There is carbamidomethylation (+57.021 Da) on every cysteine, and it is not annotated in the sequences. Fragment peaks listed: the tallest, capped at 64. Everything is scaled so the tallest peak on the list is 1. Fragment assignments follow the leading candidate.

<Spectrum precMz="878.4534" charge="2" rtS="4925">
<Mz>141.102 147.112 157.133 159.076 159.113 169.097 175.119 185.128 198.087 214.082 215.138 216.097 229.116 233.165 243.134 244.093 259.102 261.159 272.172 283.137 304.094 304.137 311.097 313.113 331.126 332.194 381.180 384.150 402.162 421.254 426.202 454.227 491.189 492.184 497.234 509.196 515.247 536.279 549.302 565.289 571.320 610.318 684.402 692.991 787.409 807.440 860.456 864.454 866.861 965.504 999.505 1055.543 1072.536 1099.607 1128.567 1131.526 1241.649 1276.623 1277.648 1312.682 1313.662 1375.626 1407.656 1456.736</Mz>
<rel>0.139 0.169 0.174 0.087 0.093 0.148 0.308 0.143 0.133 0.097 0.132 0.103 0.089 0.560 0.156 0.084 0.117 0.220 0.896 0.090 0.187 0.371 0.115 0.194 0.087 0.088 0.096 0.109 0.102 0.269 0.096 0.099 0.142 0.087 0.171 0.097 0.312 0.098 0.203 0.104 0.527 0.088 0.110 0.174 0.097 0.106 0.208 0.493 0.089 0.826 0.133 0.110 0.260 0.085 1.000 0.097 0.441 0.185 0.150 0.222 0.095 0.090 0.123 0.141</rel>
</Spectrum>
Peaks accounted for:
y10	1128.567
y9	965.504
y8	864.454
y11	1241.649
b6	515.247
y1	175.119
y3	421.254
y12	1312.682
a2	157.133
b6-H2O	497.234
b2	185.128
y14	1456.736
internal-GSA-H2O	198.087
y7	807.440
internal-GSA	216.097
y4	536.279
b5-H2O	426.202
b7-H2O	610.318
internal-DGSA	331.126
Candidates:
1. ALDGSALYTGSALDFVR, secure
Modifications: none | Calculated mass: 1754.8839 Da | Error: +4.7 ppm | Matched intensity: 41% | Bonds covered: 11 of 16 | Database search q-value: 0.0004 | Organism: Bos taurus

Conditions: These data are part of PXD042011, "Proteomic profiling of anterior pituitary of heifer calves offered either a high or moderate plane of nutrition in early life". Taxonomy: Bos taurus. Sample conditions: material: anterior pituitary; time: 21 weeks of age. Digestion was done with trypsin. Spectra from Q Exactive HF, fragmentation method HCD.